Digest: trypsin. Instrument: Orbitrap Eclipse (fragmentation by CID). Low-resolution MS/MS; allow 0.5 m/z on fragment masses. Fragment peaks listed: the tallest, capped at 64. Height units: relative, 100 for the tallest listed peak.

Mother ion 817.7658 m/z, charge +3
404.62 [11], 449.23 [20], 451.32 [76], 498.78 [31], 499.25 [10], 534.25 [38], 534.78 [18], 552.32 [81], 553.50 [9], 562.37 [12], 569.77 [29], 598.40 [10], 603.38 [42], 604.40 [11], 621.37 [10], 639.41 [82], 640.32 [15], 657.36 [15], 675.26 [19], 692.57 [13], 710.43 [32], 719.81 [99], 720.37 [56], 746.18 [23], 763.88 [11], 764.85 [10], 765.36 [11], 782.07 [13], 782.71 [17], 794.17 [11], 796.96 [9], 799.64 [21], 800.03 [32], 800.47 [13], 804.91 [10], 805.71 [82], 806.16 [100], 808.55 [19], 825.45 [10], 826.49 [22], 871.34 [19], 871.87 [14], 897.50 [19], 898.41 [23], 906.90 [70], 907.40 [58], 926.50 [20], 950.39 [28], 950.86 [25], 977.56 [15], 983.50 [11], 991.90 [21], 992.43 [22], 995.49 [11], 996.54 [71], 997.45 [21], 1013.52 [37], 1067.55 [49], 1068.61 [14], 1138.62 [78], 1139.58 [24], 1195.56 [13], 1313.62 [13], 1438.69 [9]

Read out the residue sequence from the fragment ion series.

Given a precursor m/z of 817.7658 and a charge of 3+, the neutral mass equals 2450.276 Da.

The y ions, taken from the C-terminus, build up from water plus a proton (19.018):
y1 451.32: +432.30 = K(+304.21)
y2 552.32: +101.00 = T
y3 639.41: +87.09 = S
y4 710.43: +71.02 = A
y5 825.45: +115.02 = D
y6 926.50: +101.05 = T
y7 1013.52: +87.02 = S
y? 1313.62: +300.10 = a gap that could be H + Y, or N + W
Beyond the last y ion, up to the whole peptide (MH+): 1137.66 = a gap, not read here

We read the b series from the N-terminus, starting from a proton (1.007):
b2 449.23: +448.22 = a gap that could be G + S, after taking off the terminal +304.21
b3 562.37: +113.14 = L/I
b5 826.49: +264.12 = a gap that could be T + Y
b6 897.50: +71.01 = A
b7 996.54: +99.04 = V
b8 1067.55: +71.01 = A
b9 1138.62: +71.07 = A
b10 1195.56: +56.94 = G
b12 1438.69: +243.13 = a gap that could be D + Q, or E + N, or G + W, or R + S

Together the steps give [448.22]L[264.12]AVAAG[243.13]STDASTK[+304.2071], with each open stretch written as its mass. Leu and Ile weigh the same, so both are written L.

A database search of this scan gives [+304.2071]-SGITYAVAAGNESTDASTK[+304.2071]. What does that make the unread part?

[+304.2071]-SG weighs 448.261, for the gap of 448.22.
TY weighs 264.111, for the gap of 264.12.
NE weighs 243.086, for the gap of 243.13.
Calculated mass 2450.279 Da; observed 2450.276 Da.

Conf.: 0.99
Fragment ions:
451.32: y1
552.32: y2
639.41: y3
710.43: y4
825.45: y5
926.50: y6
1013.52: y7
1313.62: y10
657.36: y10++
449.23: b2
562.37: b3
826.49: b5
897.50: b6
996.54: b7
1067.55: b8
1138.62: b9
569.77: b9++
1195.56: b10
598.40: b10++
1438.69: b12
719.81: b12++
763.88: b13++
871.34: b15++
906.90: b16++
950.39: b17++
621.37: y3-H2O
995.49: y7-H2O
553.50: y2 isotope
640.32: y3 isotope
997.45: b7 isotope
1068.61: b8 isotope
1139.58: b9 isotope